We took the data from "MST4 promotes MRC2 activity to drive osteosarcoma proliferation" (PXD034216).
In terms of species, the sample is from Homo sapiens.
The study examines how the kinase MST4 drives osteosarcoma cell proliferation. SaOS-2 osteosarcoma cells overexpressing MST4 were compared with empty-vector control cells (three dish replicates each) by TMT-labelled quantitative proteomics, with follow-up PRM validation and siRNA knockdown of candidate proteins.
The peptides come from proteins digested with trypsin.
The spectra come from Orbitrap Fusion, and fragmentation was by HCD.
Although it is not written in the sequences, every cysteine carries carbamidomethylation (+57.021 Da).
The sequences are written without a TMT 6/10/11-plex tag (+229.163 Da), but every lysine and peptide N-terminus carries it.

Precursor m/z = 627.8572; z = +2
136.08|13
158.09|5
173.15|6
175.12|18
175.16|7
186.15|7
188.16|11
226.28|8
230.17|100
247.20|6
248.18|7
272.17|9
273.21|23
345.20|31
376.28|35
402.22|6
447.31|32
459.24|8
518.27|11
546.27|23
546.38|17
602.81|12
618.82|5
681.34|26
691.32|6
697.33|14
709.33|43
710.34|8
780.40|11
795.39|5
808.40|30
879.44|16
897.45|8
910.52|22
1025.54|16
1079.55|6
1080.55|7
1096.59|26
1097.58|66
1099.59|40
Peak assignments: 376.28: y1+ | 447.31: y2+ | 546.38: y3+ | 910.52: y7+ | 345.20: b1+ | 402.22: b2+ | 459.24: b3+ | 546.27: b4+ | 709.33: b5+ | 808.40: b6+ | 879.44: b7+ | 691.32: b5-H2O+ | 518.27: a4+ | 681.34: a5+ | 780.40: a6+ | 136.08: immonium Y | 230.17: whole tag
Suggested sequence: DGGSYVAK
Estimated probability: 99%
Calculated mass: 1253.7021 Da
Share of listed intensity explained: 57%
Backbone bonds with an ion: 7 of 7
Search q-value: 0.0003
Protein: Terminal nucleotidyltransferase 4B (TENT4B, Q8NDF8)
Location: 335-342
Precursor neutral mass: 1253.700 Da